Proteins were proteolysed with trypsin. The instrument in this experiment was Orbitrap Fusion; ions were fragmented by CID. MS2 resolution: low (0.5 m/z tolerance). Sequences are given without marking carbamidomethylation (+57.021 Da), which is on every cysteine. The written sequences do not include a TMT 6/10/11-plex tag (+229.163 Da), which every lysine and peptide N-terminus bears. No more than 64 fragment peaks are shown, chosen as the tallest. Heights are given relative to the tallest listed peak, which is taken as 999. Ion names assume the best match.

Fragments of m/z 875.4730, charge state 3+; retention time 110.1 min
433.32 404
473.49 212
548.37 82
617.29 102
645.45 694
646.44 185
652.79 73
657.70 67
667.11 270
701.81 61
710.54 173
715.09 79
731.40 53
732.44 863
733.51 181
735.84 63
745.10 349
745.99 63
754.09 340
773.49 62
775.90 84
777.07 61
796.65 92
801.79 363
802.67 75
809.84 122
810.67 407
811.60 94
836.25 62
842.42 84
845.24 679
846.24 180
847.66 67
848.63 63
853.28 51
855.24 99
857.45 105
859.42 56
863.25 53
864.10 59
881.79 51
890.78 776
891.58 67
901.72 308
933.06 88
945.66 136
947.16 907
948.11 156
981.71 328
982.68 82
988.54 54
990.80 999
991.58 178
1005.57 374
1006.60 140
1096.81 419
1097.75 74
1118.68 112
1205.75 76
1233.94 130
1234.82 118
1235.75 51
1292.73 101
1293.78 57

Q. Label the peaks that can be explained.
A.
- y(2), 433.32
- y(3), 548.37
- y(4), 645.45
- y(5), 732.44
- y(7), 1005.57
- y(8), 1118.68
- y(10), 1292.73
- b(2), 773.49
- b(4), 945.66
- b(4)++, 473.49
- b(7)++, 617.29
- b(8)++, 667.11
- b(9)++, 710.54
- b(10)++, 754.09
- b(11)++, 810.67
- b(12)++, 890.78
- b(13)++, 947.16
- b(14)++, 990.80
- b(16)++, 1096.81
- y(7)-NH3, 988.54
- b(10)-H2O++, 745.10
- b(14)-H2O++, 981.71
- y(4) isotope, 646.44
- y(5) isotope, 733.51
- y(7) isotope, 1006.60
- y(10) isotope, 1293.78

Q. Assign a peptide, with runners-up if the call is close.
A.
1. WKGDNSSVSSLCISPDGK (confidence 0.99)

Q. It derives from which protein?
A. WD repeat-containing protein 43 (WDR43, Q15061), residues 164 to 181.